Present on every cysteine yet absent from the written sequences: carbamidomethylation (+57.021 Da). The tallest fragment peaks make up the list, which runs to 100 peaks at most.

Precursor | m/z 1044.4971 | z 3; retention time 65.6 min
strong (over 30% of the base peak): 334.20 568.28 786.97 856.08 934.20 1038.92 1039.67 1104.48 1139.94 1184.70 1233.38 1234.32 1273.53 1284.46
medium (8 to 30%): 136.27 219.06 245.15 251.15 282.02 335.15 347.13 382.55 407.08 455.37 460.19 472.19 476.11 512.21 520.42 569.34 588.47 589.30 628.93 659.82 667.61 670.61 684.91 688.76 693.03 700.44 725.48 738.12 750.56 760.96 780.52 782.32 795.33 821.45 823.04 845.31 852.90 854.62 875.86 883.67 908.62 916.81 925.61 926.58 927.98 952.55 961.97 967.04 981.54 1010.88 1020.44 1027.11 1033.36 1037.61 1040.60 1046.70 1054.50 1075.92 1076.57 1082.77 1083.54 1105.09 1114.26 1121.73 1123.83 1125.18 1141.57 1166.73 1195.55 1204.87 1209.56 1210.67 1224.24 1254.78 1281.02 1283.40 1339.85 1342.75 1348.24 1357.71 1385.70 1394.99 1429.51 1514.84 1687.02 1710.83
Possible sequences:
1. FADYAVGEKIDHVDGMTVEEAEHQIATR | secure
Theoretical neutral mass: 3130.4666 Da | Precursor mass error: +0.9 ppm | Explained intensity: 29% | Neutral mass: 3130.469 Da
Fragment matches: 136.27 -> immonium Y, 219.06 -> b2, 334.20 -> b3, 347.13 -> y3, 460.19 -> y4, 568.28 -> b5, 588.47 -> y5, 725.48 -> y6, 854.62 -> y7, 925.61 -> y8 or b17(2+), 961.97 -> y17(2+), 981.54 -> b9, 1037.61 -> y9-17, 1039.67 -> b19(2+), 1054.50 -> y9, 1075.92 -> y19(2+), 1104.48 -> b20(2+), 1139.94 -> y20(2+) or b21(2+), 1204.87 -> y21(2+), 1209.56 -> b11, 1210.67 -> b11 13C, 1233.38 -> y22(2+), 1514.84 -> y13

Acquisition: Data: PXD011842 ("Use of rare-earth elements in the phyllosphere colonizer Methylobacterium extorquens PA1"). This one is from Methylorubrum extorquens PA1. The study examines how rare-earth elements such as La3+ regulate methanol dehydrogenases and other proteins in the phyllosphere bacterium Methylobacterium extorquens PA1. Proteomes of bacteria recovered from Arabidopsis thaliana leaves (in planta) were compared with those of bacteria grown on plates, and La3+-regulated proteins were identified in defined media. Sample details: strain: PA1; material: bacterial cells. Proteolysis was carried out with trypsin. Instrument used: Orbitrap Fusion. Fragmentation used: HCD. The fragment scans are low resolution (about ±0.5 m/z).